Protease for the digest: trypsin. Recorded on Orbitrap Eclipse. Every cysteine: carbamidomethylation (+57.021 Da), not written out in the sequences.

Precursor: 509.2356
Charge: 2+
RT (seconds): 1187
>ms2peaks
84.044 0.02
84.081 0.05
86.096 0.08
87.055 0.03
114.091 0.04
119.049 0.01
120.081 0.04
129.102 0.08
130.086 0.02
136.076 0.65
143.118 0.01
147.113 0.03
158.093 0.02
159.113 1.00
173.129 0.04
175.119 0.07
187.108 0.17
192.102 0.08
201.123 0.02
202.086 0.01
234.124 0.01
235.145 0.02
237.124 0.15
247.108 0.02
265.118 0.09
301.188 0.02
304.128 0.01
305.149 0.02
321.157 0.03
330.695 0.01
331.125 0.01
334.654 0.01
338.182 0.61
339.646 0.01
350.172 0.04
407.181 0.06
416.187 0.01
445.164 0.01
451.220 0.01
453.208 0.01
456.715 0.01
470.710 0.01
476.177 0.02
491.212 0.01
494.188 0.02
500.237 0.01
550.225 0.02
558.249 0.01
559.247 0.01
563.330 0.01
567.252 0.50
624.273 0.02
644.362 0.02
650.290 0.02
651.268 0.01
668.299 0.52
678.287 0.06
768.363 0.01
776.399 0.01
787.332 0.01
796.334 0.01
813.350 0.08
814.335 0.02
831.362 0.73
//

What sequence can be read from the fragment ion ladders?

At charge 2+, a precursor m/z of 509.2356 gives a neutral mass of 1016.457 Da.

y series, reading in from the C-terminus, initial value water plus a proton (19.018):
y1 175.119: +156.101 = R
y2 338.182: +163.063 = Y
y3 453.208: +115.026 = D
y ion 567.252: +114.044 = a mass that would fit N, or G + G
y ion 668.299: +101.047 = T
y ion 831.362: +163.063 = Y
Mass difference, last y ion to MH+: 186.10 = tentatively S + V, order unknown

b series (read from the N-terminus; start 1.007, a proton):
b2 187.108: +186.101 = tentatively S + V, order unknown
b3 350.172: +163.064 = Y
b4 451.220: +101.048 = T

These singly charged ions give only part of the sequence: <gap 186.101>YT<gap 114.044>DYR.

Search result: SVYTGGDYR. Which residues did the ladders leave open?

186.101 = SV (calculated 186.100)
114.044 = GG (calculated 114.043)
The whole peptide comes to 1016.456 Da, against 1016.457 measured.

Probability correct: 99%
Fragment annotation: imm. Y (136.076); y(1)-NH3 (158.093); a(2) (159.113); y(1) (175.119); b(2) (187.108); int YT-CO (237.124); y(4)-NH3^2 (247.108); int YT (265.118); y(2)-NH3 (321.157); int TGGD (331.125); y(6)^2 (334.654); y(2) (338.182); b(3) (350.172); y(7)-H2O^2 (407.181); y(7)^2 (416.187); b(4) (451.220); y(3) (453.208); y(8)-H2O^2 (456.715); y(5)-NH3 (550.225); y(5) (567.252); y(6)-H2O (650.290); y(6)-NH3 (651.268); y(6) (668.299); y(7)-H2O (813.350); y(7)-NH3 (814.335); y(7) (831.362)